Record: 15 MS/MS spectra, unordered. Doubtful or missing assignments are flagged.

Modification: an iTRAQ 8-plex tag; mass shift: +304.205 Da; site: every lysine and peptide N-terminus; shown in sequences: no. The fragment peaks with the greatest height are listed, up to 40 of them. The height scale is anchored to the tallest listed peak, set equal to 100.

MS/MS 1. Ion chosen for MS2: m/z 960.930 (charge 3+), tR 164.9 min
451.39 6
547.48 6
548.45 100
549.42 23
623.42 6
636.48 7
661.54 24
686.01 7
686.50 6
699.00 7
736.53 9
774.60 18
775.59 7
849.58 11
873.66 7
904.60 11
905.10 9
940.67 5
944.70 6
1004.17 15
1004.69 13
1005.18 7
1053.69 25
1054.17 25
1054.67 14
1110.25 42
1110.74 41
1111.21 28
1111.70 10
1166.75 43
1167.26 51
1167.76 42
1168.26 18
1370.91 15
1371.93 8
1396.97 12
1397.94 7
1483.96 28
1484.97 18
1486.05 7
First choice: LLGGVTIAQGGVLPNIQAVLLPK selected as M+1
Assignment confidence: fair
Observed mass: 2879.768 Da (M+1 peak)
Fragment assignments: 451.39 [y1], 548.45 [y2], 549.42 [y2 isotope], 636.48 [b11(2+)], 661.54 [y3], 686.01 [b12(2+)], 699.00 [y10(2+)], 774.60 [y4], 775.59 [y4 isotope], 873.66 [y5], 904.60 [b16(2+)], 940.67 [b7-18], 944.70 [y6], 1004.17 [b18(2+)], 1053.69 [b19(2+)], 1110.25 [b20(2+)], 1166.75 [b21(2+)], 1370.91 [b12], 1371.93 [b12 isotope], 1396.97 [y10], 1397.94 [y10 isotope], 1483.96 [b13], 1484.97 [b13 isotope]

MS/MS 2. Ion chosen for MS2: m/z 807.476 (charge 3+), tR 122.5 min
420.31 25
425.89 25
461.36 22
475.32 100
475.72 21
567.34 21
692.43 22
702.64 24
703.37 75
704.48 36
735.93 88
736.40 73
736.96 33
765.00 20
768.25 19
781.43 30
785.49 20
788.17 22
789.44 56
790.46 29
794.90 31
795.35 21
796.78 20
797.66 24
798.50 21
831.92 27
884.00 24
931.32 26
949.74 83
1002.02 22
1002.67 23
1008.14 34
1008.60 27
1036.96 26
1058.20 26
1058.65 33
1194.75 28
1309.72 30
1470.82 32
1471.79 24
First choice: none found
Observed mass: 2419.406 Da

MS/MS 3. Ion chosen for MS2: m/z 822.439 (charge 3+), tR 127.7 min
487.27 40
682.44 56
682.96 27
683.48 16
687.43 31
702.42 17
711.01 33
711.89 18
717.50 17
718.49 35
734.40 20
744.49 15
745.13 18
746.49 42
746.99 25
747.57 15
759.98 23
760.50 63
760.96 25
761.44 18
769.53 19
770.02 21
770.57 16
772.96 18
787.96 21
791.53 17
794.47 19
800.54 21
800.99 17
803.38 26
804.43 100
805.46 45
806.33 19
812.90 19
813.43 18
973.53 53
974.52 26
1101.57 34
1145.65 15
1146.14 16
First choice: SNFSLAILNVGAPAAGM[+15.9949]NAAVR selected as M+1
Assignment confidence: fair
Observed mass: 2464.295 Da (M+1 peak)
Fragment assignments: 487.27 [y10(2+)], 711.01 [b11(2+)], 734.40 [y7], 746.49 [b12(2+)], 973.53 [y10], 974.52 [y10 isotope], 1101.57 [y12], 1145.65 [b21(2+)]

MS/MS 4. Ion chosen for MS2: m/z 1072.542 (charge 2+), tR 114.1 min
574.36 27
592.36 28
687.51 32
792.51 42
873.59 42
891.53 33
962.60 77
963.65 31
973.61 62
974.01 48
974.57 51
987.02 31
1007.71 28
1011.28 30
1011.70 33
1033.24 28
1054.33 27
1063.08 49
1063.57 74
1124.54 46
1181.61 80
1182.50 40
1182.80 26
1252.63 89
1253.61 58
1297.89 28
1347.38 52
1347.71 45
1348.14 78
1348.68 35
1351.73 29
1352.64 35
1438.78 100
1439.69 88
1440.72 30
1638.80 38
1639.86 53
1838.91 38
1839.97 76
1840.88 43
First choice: SISISVAGGGGGFGAAGGFGGR selected as M+1
Assignment confidence: speculative
Observed mass: 2143.069 Da (M+1 peak)
Fragment assignments: 574.36 [b3-18], 592.36 [b3], 687.51 [b4-18], 792.51 [b5], 873.59 [b6-18], 891.53 [b6], 962.60 [b7], 963.65 [b7 isotope], 1063.08 [precursor-18(2+)], 1124.54 [y14], 1181.61 [y15], 1182.50 [y15 isotope], 1252.63 [y16], 1253.61 [y16 isotope], 1351.73 [y17], 1438.78 [y18], 1439.69 [y18 isotope], 1638.80 [y20]

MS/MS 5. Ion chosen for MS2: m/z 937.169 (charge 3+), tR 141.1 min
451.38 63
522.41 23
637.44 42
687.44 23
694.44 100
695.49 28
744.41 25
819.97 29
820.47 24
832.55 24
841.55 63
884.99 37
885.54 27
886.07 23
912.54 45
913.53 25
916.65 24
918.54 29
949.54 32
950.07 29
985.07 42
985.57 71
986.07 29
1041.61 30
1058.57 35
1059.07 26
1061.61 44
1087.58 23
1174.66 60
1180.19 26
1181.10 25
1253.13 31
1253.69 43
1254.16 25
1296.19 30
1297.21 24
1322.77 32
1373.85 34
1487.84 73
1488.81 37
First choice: GTLEDQIIQANPALEAFGN[+0.9840]AK
Assignment confidence: good
PTMs: deamidation on N19
Elemental formula: C110[13C]14H201N31[15N]2O40
Intensity explained: 65%
Observed mass: 2808.485 Da
Residues the ladder does not order: G1-D5, Q6-I7, Q9-A10, P12-L14
Fragment assignments: 451.38 [y1], 522.41 [y2], 637.44 [y3], 687.44 [b4-18 or b10(2+)], 694.44 [y4], 695.49 [y4 isotope], 744.41 [b11(2+)], 820.47 [b5], 841.55 [y5], 884.99 [b14(2+)], 912.54 [y6], 913.53 [y6 isotope], 949.54 [b15(2+)], 985.07 [b16(2+)], 1041.61 [y7], 1058.57 [b17(2+)], 1061.61 [b7], 1174.66 [b8], 1180.19 [b20(2+)], 1322.77 [y10], 1373.85 [b10], 1487.84 [b11], 1488.81 [b11 isotope]

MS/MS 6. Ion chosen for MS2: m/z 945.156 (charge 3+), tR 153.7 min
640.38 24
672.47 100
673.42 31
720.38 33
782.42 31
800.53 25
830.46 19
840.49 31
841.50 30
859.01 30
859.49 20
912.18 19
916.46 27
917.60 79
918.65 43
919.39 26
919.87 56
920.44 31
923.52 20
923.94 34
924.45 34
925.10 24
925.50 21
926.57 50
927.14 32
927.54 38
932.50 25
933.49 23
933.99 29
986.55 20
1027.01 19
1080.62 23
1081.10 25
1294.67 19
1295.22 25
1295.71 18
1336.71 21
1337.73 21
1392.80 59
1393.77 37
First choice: LGDQDLWM[+15.9949]LPQVEWQPGETLR selected as M+2
Assignment confidence: tentative
Observed mass: 2832.446 Da (M+2 peak)
Fragment assignments: 672.47 [y6], 673.42 [y6 isotope], 720.38 [y12(2+)], 800.53 [y7], 859.01 [b12(2+)], 923.94 [b13(2+)], 986.55 [y8], 1080.62 [b15(2+)], 1392.80 [b9], 1393.77 [b9 isotope]

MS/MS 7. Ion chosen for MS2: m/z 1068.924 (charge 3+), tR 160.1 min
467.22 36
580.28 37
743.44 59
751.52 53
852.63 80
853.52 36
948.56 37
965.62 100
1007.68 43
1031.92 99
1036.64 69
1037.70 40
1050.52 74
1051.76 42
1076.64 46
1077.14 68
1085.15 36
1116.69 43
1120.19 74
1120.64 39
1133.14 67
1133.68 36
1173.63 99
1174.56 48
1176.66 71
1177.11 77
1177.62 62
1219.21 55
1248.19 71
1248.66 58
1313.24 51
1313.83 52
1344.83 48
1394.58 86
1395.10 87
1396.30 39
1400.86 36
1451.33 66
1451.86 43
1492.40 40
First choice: VIHDNFGIVEGLMTTVHAITATQK selected as M+1
Assignment confidence: tentative
Alternative assignments: VIHDN[+0.9840]FGIVEGLMTTVHAITATQK, speculative
Observed mass: 3203.750 Da (M+1 peak)
Fragment assignments, taking the likeliest candidate: 743.44 [b11(2+)], 751.52 [y4], 852.63 [y5], 853.52 [y5 isotope], 965.62 [y6], 1036.64 [y7], 1037.70 [y7 isotope], 1120.19 [b18(2+)], 1173.63 [y8], 1174.56 [y8 isotope], 1177.11 [b19(2+)], 1313.24 [b22(2+)], 1400.86 [y23(2+)]

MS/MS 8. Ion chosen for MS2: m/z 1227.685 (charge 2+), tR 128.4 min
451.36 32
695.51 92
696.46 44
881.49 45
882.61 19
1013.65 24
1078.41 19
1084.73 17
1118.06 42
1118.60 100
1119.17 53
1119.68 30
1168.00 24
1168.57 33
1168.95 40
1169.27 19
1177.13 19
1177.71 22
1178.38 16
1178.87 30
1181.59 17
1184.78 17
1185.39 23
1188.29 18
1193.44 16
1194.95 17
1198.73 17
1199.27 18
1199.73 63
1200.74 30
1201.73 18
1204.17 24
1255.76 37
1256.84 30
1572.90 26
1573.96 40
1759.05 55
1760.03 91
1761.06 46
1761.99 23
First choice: FKEAN[+0.9840]NFLWPFK
Assignment confidence: fair
Alternative assignments: FKEANNFLWPFK selected as M+1, speculative
Observed mass: 2453.355 Da
Fragment assignments, taking the likeliest candidate: 451.36 [y1], 695.51 [y3], 696.46 [y3 isotope], 881.49 [y4], 882.61 [y4 isotope], 1013.65 [b3], 1084.73 [b4], 1181.59 [b5-18], 1199.73 [b5], 1200.74 [b5 isotope], 1255.76 [y7], 1256.84 [y7 isotope], 1573.96 [b8], 1760.03 [b9], 1761.06 [b9 isotope]

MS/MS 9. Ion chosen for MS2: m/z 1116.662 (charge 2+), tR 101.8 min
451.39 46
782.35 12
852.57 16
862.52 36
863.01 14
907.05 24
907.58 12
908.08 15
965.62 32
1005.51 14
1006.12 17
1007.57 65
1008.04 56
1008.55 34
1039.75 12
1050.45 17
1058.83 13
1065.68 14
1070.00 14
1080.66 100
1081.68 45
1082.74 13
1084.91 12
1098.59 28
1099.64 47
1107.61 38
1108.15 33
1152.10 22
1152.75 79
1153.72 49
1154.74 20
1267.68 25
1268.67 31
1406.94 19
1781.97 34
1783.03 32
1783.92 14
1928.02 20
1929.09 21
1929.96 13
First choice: DKLN[+0.9840]NLVLFDK
Assignment confidence: good
PTMs: deamidation on N4
Elemental formula: C81[13C]21H170N23[15N]3O28
Intensity explained: 47%
Observed mass: 2231.309 Da
Residues the ladder does not order: N5-V7, L8-D10
Fragment assignments: 451.39 [y1], 852.57 [b2], 907.05 [y10(2+)], 965.62 [b3], 1080.66 [b4], 1081.68 [b4 isotope], 1107.61 [precursor-18(2+)], 1152.75 [y7], 1153.72 [y7 isotope], 1267.68 [y8], 1406.94 [b7], 1781.97 [b10], 1783.03 [b10 isotope]

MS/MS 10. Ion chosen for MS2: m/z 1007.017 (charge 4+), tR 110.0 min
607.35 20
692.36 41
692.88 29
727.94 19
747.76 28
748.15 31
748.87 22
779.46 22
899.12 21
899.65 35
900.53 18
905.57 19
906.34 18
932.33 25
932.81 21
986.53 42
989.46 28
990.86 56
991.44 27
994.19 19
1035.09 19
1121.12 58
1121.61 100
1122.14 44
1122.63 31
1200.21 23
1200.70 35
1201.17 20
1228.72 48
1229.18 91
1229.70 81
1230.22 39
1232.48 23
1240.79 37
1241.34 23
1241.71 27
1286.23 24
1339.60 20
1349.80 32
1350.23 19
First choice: FGQAATM[+15.9949]EGIGAIGGTPPAFN[+0.9840]RPAPGAEFAPN[+0.9840]KR
Assignment confidence: tentative
Alternative assignments: FGQAATM[+15.9949]EGIGAIGGTPPAFN[+0.9840]RPAPGAEFAPNKR selected as M+1, speculative
Observed mass: 4024.039 Da
Fragment assignments, taking the likeliest candidate: 607.35 [y2], 779.46 [b5], 989.46 [b18(2+) or y15(2+)], 1229.70 [y21(2+)], 1286.23 [y22(2+)], 1350.23 [y24(2+)]

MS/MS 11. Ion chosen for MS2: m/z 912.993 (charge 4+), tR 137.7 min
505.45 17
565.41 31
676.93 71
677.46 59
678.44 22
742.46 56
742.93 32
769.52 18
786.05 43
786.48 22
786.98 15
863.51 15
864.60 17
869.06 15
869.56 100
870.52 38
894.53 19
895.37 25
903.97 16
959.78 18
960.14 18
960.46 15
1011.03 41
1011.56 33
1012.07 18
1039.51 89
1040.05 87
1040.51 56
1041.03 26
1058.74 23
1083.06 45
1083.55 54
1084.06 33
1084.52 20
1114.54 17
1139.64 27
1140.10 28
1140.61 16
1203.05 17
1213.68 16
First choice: TVPPAVPGVTFLSGGQSEEEASINLNAINK selected as M+1
Assignment confidence: tentative
Alternative assignments: TVPPAVPGVTFLSGGQSEEEASIN[+0.9840]LNAINK, speculative; TVPPAVPGVTFLSGGQ[+0.9840]SEEEASINLNAINK, speculative; TVPPAVPGVTFLSGGQSEEEASINLN[+0.9840]AINK, speculative
Observed mass: 3647.943 Da (M+1 peak)
Fragment assignments, taking the likeliest candidate: 505.45 [b2], 565.41 [y2], 863.51 [y5], 869.56 [b6], 870.52 [b6 isotope], 1011.03 [y16(2+)], 1039.51 [y17(2+)], 1083.55 [y18(2+)], 1139.64 [y19(2+)]

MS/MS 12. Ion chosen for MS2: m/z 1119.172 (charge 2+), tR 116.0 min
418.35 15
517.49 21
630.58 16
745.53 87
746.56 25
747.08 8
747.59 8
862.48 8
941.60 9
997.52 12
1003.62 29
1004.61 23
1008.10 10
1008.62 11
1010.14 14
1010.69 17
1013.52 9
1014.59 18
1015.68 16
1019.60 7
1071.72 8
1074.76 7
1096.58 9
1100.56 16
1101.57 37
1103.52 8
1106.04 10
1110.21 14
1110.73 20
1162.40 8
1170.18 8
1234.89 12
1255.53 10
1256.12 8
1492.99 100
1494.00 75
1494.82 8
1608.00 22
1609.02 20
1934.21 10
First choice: LVIN[+0.9840]GKPITIFQER
Assignment confidence: good
PTMs: deamidation on N4
Elemental formula: C89[13C]14H173N25[15N]2O27
Intensity explained: 61%
Observed mass: 2236.329 Da
Residues the ladder does not order: G5-K6, P7-Q12, E13-R14
Fragment assignments: 418.35 [b1], 517.49 [b2], 630.58 [b3], 745.53 [b4], 746.56 [b4 isotope], 747.08 [y10(2+)], 1003.62 [y8], 1004.61 [y8 isotope], 1110.21 [precursor-18(2+)], 1234.89 [b6], 1492.99 [y10], 1494.00 [y10 isotope], 1608.00 [y11], 1609.02 [y11 isotope], 1934.21 [b12]

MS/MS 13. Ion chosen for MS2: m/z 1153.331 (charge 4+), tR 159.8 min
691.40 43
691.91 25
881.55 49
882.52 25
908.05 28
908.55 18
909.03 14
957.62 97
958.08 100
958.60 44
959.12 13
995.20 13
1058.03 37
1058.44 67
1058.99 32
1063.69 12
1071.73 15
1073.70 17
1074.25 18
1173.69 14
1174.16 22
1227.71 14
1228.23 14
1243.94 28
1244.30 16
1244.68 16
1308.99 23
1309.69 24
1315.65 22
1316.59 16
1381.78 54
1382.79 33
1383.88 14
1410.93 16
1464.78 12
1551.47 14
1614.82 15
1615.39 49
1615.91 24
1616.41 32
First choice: KIGYN[+0.9840]PDTVAFVPISGWN[+0.9840]GDNMLEPSANMPWFK
Assignment confidence: speculative
Alternative assignments: KIGYNPDTVAFVPISGWN[+0.9840]GDN[+0.9840]MLEPSANMPWFK, speculative; KIGYN[+0.9840]PDTVAFVPISGWNGDN[+0.9840]MLEPSANMPWFK, speculative
Observed mass: 4609.295 Da
Fragment assignments, taking the likeliest candidate: 691.40 [y9(2+)], 881.55 [y4], 882.52 [y4 isotope], 908.55 [b11(2+)], 958.08 [b12(2+)], 1228.23 [b17(2+)], 1243.94 [y19(2+)], 1381.78 [y9], 1382.79 [y9 isotope], 1615.39 [b24(2+)]

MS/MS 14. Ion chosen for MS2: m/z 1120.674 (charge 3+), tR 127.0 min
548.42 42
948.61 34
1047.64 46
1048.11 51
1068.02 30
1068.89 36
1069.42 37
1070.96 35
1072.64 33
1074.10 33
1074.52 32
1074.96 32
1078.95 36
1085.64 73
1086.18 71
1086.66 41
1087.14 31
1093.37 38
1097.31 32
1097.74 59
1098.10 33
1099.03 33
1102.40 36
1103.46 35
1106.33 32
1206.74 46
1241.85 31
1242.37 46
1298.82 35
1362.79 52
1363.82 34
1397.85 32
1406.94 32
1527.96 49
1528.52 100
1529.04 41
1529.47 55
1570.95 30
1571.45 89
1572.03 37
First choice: ILKAGGKILTFDQ[+0.9840]LALESPK
Assignment confidence: tentative
Alternative assignments: ILKAGGKILTFDQLALESPK selected as M+1, speculative
Observed mass: 3359.000 Da
Fragment assignments, taking the likeliest candidate: 548.42 [y2], 948.61 [y6], 1085.64 [b12(2+)], 1206.74 [b14(2+)], 1242.37 [b15(2+)], 1298.82 [b16(2+)], 1406.94 [b18(2+)]

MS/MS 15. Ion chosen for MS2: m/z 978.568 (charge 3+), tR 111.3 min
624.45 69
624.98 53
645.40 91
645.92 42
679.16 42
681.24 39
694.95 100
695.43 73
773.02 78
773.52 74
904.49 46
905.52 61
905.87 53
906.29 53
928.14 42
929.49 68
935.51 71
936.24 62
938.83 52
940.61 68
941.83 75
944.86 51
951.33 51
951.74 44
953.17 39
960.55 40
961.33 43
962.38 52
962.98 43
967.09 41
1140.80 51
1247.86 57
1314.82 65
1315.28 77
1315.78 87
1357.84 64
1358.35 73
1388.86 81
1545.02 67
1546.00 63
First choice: KAGNFYVPAEPKLAFVIR selected as M+1
Assignment confidence: speculative
Observed mass: 2932.682 Da (M+1 peak)
Fragment assignments: 645.40 [b6(2+)], 694.95 [b7(2+)], 773.02 [y11(2+)], 904.49 [y13(2+)], 1247.86 [y8], 1388.86 [b7], 1545.02 [y11], 1546.00 [y11 isotope]

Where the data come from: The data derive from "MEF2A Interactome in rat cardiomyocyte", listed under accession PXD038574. Organism: Rattus norvegicus. Recorded for this sample: strain: Sprague Dawley; material: primary neonatal cardiomyocytes; treatment: anti-Flag immunoprecipitation; medium: DMEM/F12 with 10% fetal bovine serum; mixed conditions: 3 Flag-MEF2A transfected and 3 non-transfected control IPs. enzyme=trypsin. Setup: Orbitrap Fusion, CID. MS2 resolution: low (0.5 m/z tolerance).